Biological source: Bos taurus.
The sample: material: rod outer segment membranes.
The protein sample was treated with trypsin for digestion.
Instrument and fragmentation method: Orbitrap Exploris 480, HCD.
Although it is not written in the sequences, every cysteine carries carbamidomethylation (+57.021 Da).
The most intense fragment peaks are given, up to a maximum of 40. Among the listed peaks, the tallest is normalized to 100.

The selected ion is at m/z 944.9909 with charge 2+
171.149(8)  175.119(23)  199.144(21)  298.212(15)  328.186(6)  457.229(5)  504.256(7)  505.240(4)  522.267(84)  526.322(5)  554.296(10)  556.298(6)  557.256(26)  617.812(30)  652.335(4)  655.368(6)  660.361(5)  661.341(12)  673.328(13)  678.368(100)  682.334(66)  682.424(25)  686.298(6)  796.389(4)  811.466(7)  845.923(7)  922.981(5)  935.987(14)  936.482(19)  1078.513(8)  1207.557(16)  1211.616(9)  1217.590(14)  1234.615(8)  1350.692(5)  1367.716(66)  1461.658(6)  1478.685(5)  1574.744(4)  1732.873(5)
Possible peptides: {"VVVLDEPTSGVDPYSRR": "highly likely"}
Modified residues: none
Elemental formula: C82H133N23O28
Precursor error: -0.9 ppm
Cleavages seen: 7 of 16
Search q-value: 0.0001
Source protein: Retinal-specific phospholipid-transporting ATPase ABCA4 (ABCA4, F1MWM0)
Order not fixed by the main ion series: P7-D12, P13-R16
Peaks accounted for:
171.149(8)[a2+]  175.119(23)[y1+]  199.144(21)[b2+]  298.212(15)[b3+]  328.186(6)[int. VLD]  457.229(5)[int. VLDE]  504.256(7)[int. PYSR]  505.240(4)[unknown]  522.267(84)[unknown]  526.322(5)[b5+]  554.296(10)[unknown]  556.298(6)[unknown]  557.256(26)[int. PTSGVD]  617.812(30)[y11++]  652.335(4)[unknown]  655.368(6)[b6+]  660.361(5)[y5-H2O+]  661.341(12)[y5-NH3+]  673.328(13)[y12-H2O++]  678.368(100)[y5+]  682.334(66)[y12++]  682.424(25)[unknown]  686.298(6)[unknown]  796.389(4)[y14++]  811.466(7)[unknown]  845.923(7)[y15++]  922.981(5)[unknown]  935.987(14)[parent-H2O++]  936.482(19)[parent-NH3++]  1078.513(8)[unknown]  1207.557(16)[unknown]  1211.616(9)[b12+]  1217.590(14)[y11-NH3+]  1234.615(8)[y11+]  1350.692(5)[unknown]  1367.716(66)[unknown]  1461.658(6)[y13-NH3+]  1478.685(5)[y13+]  1574.744(4)[y14-NH3+]  1732.873(5)[unknown]